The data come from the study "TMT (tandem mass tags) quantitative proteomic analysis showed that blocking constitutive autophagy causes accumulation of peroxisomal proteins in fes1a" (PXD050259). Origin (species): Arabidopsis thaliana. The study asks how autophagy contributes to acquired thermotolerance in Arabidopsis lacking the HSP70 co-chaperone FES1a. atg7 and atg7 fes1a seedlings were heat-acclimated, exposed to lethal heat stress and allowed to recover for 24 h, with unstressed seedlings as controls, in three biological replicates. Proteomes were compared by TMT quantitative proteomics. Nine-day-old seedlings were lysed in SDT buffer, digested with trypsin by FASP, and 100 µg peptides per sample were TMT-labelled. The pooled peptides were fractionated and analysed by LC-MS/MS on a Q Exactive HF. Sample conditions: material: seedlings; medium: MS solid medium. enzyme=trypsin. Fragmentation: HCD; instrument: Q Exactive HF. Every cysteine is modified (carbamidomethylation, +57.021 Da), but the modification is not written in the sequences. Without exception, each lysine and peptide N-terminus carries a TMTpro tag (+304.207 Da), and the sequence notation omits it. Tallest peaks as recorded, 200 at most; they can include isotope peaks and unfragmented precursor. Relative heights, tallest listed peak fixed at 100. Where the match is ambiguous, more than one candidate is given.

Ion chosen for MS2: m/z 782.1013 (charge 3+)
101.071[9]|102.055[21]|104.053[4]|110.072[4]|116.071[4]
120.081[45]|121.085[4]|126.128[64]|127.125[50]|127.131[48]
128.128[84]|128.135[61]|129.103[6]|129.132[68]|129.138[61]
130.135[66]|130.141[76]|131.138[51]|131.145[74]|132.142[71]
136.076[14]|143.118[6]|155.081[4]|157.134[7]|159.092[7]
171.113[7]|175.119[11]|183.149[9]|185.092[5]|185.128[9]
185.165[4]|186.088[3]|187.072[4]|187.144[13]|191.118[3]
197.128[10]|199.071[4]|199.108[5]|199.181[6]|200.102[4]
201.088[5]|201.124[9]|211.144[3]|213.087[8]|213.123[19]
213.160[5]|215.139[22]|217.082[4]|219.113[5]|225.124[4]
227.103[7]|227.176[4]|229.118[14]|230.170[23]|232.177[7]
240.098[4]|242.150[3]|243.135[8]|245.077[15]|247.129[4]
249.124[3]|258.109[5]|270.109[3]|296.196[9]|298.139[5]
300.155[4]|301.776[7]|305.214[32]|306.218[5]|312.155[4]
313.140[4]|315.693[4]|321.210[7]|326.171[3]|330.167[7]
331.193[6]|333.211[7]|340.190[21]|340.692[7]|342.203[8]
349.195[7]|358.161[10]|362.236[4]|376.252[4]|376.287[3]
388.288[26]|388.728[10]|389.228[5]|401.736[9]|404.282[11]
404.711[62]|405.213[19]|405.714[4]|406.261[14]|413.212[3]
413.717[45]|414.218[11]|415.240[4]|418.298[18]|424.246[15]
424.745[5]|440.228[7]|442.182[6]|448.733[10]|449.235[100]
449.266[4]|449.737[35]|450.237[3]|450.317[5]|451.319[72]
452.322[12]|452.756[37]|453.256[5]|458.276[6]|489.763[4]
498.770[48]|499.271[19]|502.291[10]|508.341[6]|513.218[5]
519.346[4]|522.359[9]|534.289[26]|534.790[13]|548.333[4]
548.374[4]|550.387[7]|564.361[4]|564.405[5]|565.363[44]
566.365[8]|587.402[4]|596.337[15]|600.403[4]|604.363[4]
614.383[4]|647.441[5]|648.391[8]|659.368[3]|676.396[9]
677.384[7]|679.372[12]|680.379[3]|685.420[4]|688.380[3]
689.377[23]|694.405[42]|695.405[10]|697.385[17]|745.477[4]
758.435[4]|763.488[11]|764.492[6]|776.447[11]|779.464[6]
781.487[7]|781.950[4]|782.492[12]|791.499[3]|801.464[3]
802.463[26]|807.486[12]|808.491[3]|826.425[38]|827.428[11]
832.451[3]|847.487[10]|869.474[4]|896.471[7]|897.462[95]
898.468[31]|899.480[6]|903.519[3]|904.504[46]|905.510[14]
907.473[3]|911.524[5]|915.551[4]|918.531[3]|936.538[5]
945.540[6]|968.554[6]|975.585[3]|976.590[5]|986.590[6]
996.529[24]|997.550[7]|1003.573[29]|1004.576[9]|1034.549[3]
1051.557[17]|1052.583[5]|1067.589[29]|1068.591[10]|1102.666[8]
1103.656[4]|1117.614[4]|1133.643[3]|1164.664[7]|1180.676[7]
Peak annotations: 451.319 is y1 +K, 565.363 is y2 +N, 694.405 is y3 +E, 807.486 is y4 +I, 936.538 is y5 +E, 1051.557 is y6 +D, 362.236 is b1 +G, 449.266 is b2 +S, 596.337 is b3 +F, 697.385 is b4 +T, 826.425 is b5 +E, 897.462 is b6 +A, 996.529 is b7 +V, 548.333 is y2-17, 676.396 is y3-18, 677.384 is y3-17, 918.531 is y5-18, 679.372 is b4-18, 869.474 is a6, 242.150 is int. AVA, 300.155 is int. EAV, 342.203 is int. LID, 358.161 is int. IDE, 102.055 is immonium E, 120.081 is immonium F, 305.214 is tag ion, 126.128 is tag reporter, 127.125 is tag reporter, 127.131 is tag reporter, 128.128 is tag reporter, 128.135 is tag reporter, 129.132 is tag reporter, 129.138 is tag reporter, 130.135 is tag reporter, 130.141 is tag reporter, 131.138 is tag reporter, 131.145 is tag reporter, 132.142 is tag reporter, 121.085 is immonium F M+1, 306.218 is tag ion M+1, 452.322 is y1 M+1, 566.365 is y2 M+1, 680.379 is b4-18 M+1, 695.405 is y3 M+1, 808.491 is y4 M+1, 827.428 is b5 M+1, 898.468 is b6 M+1
Leading candidate: GSFTEAVALIDEIENK - very strong, 99%
Formula: C92[13C]14H172N20[15N]4O34; Precursor mass error: +0.1 ppm; Explained intensity: 48%; Cleavages seen: 13 of 15; Residues whose order the peaks leave open: A8-I10